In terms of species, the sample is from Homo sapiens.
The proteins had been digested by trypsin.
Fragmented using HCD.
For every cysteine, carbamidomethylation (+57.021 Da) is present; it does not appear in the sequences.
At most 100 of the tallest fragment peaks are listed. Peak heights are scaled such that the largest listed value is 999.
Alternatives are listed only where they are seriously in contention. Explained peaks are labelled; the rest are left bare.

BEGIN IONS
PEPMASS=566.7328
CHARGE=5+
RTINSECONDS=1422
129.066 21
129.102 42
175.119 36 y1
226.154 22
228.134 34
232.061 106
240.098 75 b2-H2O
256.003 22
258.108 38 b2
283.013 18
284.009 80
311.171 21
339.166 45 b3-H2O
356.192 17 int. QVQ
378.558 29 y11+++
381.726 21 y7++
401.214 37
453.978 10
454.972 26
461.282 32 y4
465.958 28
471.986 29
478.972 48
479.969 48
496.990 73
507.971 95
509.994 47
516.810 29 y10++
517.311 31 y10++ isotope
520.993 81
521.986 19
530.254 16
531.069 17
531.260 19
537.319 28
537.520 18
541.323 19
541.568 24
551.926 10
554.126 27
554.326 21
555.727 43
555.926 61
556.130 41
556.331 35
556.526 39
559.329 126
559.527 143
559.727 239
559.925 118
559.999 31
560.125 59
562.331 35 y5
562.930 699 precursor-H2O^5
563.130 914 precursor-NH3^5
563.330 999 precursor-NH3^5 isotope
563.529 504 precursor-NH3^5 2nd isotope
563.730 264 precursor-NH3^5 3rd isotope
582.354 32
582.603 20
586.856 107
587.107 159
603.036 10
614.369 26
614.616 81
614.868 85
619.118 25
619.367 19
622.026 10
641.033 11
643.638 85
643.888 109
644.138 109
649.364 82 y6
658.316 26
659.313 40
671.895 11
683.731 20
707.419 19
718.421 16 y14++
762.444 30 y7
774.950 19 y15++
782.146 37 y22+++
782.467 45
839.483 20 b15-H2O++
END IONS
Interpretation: EQVQPKKKEGKISSKTAAKLSTSAKR selected as M+1 (0.90)
Calculated monoisotopic mass: 2827.6243 Da; Taxon: Homo sapiens